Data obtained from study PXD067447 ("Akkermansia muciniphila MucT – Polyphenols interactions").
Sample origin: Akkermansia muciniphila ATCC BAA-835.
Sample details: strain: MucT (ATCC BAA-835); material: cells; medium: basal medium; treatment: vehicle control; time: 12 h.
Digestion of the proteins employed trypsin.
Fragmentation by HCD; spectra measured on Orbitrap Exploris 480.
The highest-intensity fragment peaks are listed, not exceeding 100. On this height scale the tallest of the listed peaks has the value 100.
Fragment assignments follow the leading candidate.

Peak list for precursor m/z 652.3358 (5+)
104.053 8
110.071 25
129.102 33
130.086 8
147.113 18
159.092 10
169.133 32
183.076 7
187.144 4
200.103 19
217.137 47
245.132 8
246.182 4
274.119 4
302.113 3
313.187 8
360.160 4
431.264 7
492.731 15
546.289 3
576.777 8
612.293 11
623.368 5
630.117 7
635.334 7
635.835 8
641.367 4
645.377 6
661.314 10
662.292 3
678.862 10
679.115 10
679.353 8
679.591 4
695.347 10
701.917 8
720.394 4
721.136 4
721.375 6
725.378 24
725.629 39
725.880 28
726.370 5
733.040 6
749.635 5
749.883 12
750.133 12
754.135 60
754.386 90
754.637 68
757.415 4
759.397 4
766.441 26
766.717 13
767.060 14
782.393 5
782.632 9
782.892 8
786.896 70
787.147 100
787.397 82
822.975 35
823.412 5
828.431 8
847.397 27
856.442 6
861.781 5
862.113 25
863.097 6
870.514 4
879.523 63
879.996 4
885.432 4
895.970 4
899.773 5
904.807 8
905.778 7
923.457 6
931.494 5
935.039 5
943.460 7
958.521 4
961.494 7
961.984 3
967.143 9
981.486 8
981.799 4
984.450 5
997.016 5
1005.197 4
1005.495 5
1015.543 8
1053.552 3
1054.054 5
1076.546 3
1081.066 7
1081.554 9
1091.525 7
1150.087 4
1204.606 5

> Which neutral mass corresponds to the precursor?
3256.643 Da, the result of (m/z minus 1.00728) times 5.

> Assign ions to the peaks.
104.05 [immonium M], 110.07 [immonium H], 129.10 [y1-H2O], 130.09 [y1-NH3], 147.11 [y1], 159.09 [immonium W], 217.14 [a2], 245.13 [b2], 246.18 [y2], 360.16 [b3], 431.26 [y4], 492.73 [y8 2+], 546.29 [y5], 576.78 [y10 2+], 612.29 [y11 2+], 661.31 [y6], 695.35 [y18 3+], 733.04 [y19 3+], 766.72 [y20 3+], 828.43 [y22 3+], 847.40 [y7], 862.11 [y23 3+], 904.81 [b23 3+], 943.46 [b8-NH3], 984.45 [y8], 1053.55 [b18 2+], 1054.05 [b18 2+ isotope], 1204.61 [y21-H2O 2+]

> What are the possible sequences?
{"IMDWKTGKTIYERLGLEAPAHWDDNAVK": "99%"}